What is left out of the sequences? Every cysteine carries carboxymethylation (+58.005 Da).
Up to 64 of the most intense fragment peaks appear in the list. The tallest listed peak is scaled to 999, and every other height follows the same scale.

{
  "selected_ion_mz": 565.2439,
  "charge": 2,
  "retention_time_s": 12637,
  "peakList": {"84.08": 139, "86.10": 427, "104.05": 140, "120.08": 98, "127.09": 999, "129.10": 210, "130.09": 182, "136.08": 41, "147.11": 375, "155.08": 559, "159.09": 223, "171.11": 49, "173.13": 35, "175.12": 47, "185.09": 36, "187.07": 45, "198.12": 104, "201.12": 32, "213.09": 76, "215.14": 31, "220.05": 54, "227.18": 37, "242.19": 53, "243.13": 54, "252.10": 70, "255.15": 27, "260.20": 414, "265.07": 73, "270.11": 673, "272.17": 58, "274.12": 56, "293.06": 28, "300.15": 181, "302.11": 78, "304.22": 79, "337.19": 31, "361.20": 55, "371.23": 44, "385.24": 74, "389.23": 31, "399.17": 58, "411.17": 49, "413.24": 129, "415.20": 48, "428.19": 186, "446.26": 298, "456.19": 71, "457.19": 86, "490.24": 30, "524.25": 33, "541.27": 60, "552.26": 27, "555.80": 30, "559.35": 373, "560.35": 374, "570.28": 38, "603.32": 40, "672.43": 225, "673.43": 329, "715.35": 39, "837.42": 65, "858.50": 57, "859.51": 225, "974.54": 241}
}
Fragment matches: [(175.12, "y1"), (361.20, "y2"), (490.24, "y3"), (603.32, "y4"), (837.42, "y6"), (293.06, "b2"), (265.07, "a2"), (86.10, "Imm-L/I"), (104.05, "Imm-M"), (120.08, "Imm-F"), (159.09, "Imm-W")]
Top hit: MCSFLEWR
Est. probability: 90%
Modifications: only the fixed ones; Precursor error: +0.0 ppm; Share of listed intensity explained: 13%; Measured neutral mass: 1128.473 Da; Order not shown by the fragments: M1-C2, S3-F4

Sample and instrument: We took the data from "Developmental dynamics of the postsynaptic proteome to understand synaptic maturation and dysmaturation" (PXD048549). The study's record names Callithrix jacchus and Mus musculus. Digest: trypsin. The measurements used Q Exactive HF-X as the mass spectrometer and HCD for fragmentation.